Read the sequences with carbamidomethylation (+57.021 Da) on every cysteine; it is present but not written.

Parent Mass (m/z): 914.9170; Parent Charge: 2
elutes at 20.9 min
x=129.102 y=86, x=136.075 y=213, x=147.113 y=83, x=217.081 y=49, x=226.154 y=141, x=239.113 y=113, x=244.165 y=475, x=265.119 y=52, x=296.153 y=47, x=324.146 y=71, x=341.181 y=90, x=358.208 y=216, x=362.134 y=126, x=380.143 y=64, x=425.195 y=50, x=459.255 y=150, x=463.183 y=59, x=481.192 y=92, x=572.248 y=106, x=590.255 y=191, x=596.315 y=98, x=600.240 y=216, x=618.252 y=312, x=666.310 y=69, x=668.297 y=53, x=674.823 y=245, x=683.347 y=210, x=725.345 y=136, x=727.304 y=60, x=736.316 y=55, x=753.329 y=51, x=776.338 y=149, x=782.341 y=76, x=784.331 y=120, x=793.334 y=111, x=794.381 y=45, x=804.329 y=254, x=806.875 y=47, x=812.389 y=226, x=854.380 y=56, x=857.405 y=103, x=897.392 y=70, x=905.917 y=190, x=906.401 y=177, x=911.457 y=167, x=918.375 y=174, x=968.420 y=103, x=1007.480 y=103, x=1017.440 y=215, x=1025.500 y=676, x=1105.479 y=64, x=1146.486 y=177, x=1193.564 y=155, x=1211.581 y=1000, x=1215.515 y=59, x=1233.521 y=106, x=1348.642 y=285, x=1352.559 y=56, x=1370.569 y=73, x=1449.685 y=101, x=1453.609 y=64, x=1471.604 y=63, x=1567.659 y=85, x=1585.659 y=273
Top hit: DTYTHWNVESHTNPK [almost certain, 99%]
Mods: none; Formula: C80H113N23O27; Mass error: +1.0 ppm; Intensity explained: 92%; Neutral mass: 1827.819 Da; Order not shown by the fragments: none
Peak identities:
- 129.102: y1-H2O
- 136.075: Imm-Y
- 147.113: y1
- 217.081: b2
- 226.154: y2-H2O
- 239.113: int. TH
- 244.165: y2
- 265.119: int. TY
- 324.146: int. HW
- 341.181: y3-NH3
- 358.208: y3
- 362.134: b3-H2O
- 380.143: b3
- 425.195: int. THW
- 459.255: y4
- 463.183: b4-H2O
- 481.192: b4
- 590.255: a5
- 596.315: y5
- 600.240: b5-H2O
- 618.252: b5
- 674.823: y11^2
- 683.347: y6
- 725.345: y12^2
- 727.304: b12-H2O^2
- 736.316: b12^2
- 776.338: a6
- 784.331: b13-H2O^2
- 793.334: b13^2
- 794.381: y7-H2O
- 804.329: b6
- 806.875: y13^2
- 812.389: y7
- 857.405: y14^2
- 905.917: p-H2O^2
- 906.401: p-NH3^2
- 911.457: y8
- 918.375: b7
- 1007.480: y9-H2O
- 1017.440: b8
- 1025.500: y9
- 1146.486: b9
- 1193.564: y10-H2O
- 1211.581: y10
- 1215.515: b10-H2O
- 1233.521: b10
- 1348.642: y11
- 1352.559: b11-H2O
- 1370.569: b11
- 1449.685: y12
- 1453.609: b12-H2O
- 1567.659: b13-H2O
- 1585.659: b13

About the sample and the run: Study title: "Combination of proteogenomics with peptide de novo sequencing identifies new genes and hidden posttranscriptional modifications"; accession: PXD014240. The analysed material came from Sordaria macrospora. Experimental condition: strain: R19027 (wild type); genotype: wild type; genome: PRJNA391581; material: mycelium; time: 7 days; medium: BMM liquid medium; method: trypsin digestion, pH 8. The digestion used trypsin.